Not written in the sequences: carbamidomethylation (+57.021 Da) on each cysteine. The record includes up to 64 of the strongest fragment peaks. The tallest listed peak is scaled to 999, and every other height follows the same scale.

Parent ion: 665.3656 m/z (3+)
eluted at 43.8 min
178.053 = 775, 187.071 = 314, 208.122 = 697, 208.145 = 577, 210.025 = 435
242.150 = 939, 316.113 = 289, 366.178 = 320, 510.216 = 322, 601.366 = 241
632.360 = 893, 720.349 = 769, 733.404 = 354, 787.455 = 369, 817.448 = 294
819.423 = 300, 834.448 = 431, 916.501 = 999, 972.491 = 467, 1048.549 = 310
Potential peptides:
* LQVEHPITEITTGTDLVK [90%]
Mods: none; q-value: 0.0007; Taxon: Amycolatopsis mediterranei; Order not shown by the fragments: L1-Q2, V3-I7, T8-I10, G13-K18
What each peak is: 632.360 = y6+, 733.404 = y7+, 834.448 = y8+, 242.150 = b2+, 817.448 = b7+

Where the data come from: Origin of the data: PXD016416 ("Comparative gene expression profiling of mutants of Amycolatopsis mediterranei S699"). The material is from Amycolatopsis mediterranei S699. The sample was digested using trypsin. These spectra were measured on Q Exactive.